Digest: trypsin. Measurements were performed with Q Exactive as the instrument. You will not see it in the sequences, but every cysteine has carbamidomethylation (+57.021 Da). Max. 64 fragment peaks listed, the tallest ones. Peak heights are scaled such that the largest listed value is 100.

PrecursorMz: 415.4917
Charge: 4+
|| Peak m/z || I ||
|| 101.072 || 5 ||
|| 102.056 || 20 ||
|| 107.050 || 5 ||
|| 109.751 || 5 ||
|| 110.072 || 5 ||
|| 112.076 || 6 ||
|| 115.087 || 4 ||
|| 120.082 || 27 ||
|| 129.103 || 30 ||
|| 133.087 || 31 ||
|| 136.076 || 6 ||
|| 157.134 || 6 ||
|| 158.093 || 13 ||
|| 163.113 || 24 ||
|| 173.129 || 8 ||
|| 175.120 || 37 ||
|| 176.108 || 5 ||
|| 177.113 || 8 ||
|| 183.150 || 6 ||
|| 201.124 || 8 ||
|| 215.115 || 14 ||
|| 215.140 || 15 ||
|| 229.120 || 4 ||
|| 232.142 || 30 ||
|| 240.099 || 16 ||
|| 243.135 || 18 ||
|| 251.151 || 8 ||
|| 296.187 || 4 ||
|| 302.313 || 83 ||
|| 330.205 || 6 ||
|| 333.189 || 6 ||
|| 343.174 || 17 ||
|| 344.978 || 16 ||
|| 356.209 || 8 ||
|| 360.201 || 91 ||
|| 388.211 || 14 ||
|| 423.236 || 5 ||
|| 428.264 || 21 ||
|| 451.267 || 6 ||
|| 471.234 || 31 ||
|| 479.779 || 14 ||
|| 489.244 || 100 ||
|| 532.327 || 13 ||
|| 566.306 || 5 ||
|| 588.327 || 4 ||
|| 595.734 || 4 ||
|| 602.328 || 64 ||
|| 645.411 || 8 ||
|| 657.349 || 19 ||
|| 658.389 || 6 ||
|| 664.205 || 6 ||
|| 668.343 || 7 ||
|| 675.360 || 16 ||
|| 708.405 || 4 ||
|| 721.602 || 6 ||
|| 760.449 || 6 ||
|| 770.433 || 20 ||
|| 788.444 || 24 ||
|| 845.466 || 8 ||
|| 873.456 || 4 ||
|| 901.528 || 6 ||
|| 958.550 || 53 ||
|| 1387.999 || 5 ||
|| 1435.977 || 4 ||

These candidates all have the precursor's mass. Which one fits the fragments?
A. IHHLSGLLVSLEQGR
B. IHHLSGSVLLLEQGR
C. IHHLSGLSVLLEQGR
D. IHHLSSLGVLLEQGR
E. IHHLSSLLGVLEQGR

Which one? E, IHHLSSLLGVLEQGR. Matched b and y ions per candidate: 9 for A, 8 for B, 11 for C, 12 for D and 14 for E.

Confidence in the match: 99%
Ions assigned: imm. Q at 101.072, imm. E at 102.056, imm. H at 110.072, y(1)-NH3+ at 158.093, internal LS-CO at 173.129, y(1)+ at 175.120, internal LS at 201.124, y(2)-NH3+ at 215.115, internal LE-CO at 215.140, y(2)+ at 232.142, internal LE at 243.135, b(2)+ at 251.151, y(3)-NH3+ at 343.174, y(3)+ at 360.201, b(3)+ at 388.211, b(8)++ at 451.267, y(4)-H2O+ at 471.234, b(9)++ at 479.779, y(4)+ at 489.244, b(5)+ at 588.327, y(5)+ at 602.328, b(6)-H2O+ at 657.349, b(6)+ at 675.360, a(7)+ at 760.449, b(7)-H2O+ at 770.433, b(7)+ at 788.444, b(8)+ at 901.528, b(9)+ at 958.550